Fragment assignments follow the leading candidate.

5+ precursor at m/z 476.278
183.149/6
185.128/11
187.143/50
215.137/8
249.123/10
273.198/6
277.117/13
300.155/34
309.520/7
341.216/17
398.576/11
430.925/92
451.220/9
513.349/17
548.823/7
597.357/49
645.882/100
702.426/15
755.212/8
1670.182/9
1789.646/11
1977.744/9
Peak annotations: 513.349 y4+, 597.357 y10++, 398.576 y10+++, 645.882 y11++, 430.925 y11+++, 702.426 y12++, 215.137 b2+, 187.143 a2+, 185.128 int(AL), 249.123 int(FE-CO), 277.117 int(FE), 300.155 int(ALD)
Shortlist:
1. TLFEALDAILPPKRPSDKPLR	90%
Modifications: none
Formula: C109H181N29O30
Calculated monoisotopic mass: 2376.3529 Da
Precursor neutral mass: 2376.354 Da
Order taken from the database: T1-L2, F3-I9, P12-D17, K18-R21

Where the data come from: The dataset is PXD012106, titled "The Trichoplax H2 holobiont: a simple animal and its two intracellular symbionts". Organism: Trichoplax sp. H2. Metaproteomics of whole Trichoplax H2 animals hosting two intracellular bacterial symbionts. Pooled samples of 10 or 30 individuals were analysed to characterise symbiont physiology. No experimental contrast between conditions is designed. The sample: material: whole animals. Digestion protease: trypsin. Mass spectrometer Q Exactive, fragmentation HCD.